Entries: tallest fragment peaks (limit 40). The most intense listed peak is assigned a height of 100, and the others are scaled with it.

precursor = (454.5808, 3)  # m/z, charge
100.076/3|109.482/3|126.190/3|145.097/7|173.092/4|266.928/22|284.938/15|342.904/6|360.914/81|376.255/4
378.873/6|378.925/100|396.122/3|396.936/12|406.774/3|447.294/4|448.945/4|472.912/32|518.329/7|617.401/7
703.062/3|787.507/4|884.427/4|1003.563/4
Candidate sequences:
  ATADSEAVVAATKK - 0.90
Mods: none
Formula: C57H100N16O22
Theoretical neutral mass: 1360.7198 Da
Mass error: +0.6 ppm
Share of listed intensity explained: 12%
Backbone bonds with an ion: 7 of 13
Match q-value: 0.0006
Measured neutral mass: 1360.721 Da
Stretches of unproven order: A1-T2, A3-D4, S5-E6, A7-V8, T12-K14
Marked peaks:
- 145.097: a2+
- 173.092: b2+
- 376.255: y3+
- 447.294: y4+
- 518.329: y5+
- 617.401: y6+
- 787.507: y8+
- 1003.563: y10+

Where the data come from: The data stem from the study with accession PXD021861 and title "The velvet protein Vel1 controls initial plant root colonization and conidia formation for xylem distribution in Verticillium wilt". Sample species: Verticillium dahliae JR2. Sample conditions: strain: JR2; material: mycelium; medium: potato dextrose medium; time: 72 h growth; extract: GFP-Trap affinity pull-down. The enzyme used for digestion was trypsin. Instrument for these spectra: Q Exactive HF. The peak lists were processed by MaxQuant, which moves fragments of known charge to their 1+ m/z.